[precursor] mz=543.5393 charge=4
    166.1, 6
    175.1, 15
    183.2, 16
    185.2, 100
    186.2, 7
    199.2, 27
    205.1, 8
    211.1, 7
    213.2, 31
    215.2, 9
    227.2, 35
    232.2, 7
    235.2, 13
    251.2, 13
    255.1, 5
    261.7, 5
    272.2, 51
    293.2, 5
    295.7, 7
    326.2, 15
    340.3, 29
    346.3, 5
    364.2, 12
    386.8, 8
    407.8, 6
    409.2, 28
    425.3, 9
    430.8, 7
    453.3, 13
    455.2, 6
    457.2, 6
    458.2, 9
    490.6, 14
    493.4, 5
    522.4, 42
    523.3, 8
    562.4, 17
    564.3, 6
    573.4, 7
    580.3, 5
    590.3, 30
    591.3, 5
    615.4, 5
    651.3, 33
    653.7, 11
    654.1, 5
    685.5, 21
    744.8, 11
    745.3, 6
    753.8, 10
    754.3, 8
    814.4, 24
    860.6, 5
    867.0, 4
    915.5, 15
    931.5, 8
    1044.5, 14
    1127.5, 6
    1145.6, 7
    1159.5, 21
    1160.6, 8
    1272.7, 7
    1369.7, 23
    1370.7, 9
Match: VLPELIHPLDETYELHPR
Certainty: 99%
Modifications: none
Elemental formula: C100H155N25O29
Precursor error: -6.5 ppm
Share of listed intensity explained: 60%
Bonds covered: 15 of 17
Residues whose order the peaks leave open: V1-L2
Peak annotations: {"y1": 175.1, "a2": 185.2, "y3++": 205.1, "b2": 213.2, "y2-NH3": 255.1, "y4++": 261.7, "y2": 272.2, "y5++": 326.2, "y6++": 407.8, "y3": 409.2, "y7++": 458.2, "y4": 522.4, "y4 13C": 523.3, "b10++": 564.3, "y9++": 580.3, "y5": 651.3, "y16+++": 653.7, "y11++": 685.5, "y12++": 753.8, "y6": 814.4, "y14++": 867.0, "y7": 915.5, "y15++": 931.5, "y8": 1044.5, "b10": 1127.5, "y9": 1159.5, "y9 13C": 1160.6, "y10": 1272.7, "y11": 1369.7, "y11 13C": 1370.7}

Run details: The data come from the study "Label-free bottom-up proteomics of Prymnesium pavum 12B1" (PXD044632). The origin of the sample is Prymnesium parvum. Sample conditions: strain: 12B1; material: lyophilized cell pellet; extract: tryptic peptides (urea/SDS lysate). Protease used: trypsin. Spectra were recorded on Orbitrap Fusion using HCD fragmentation. Expect fragment mass errors of up to 0.5 m/z.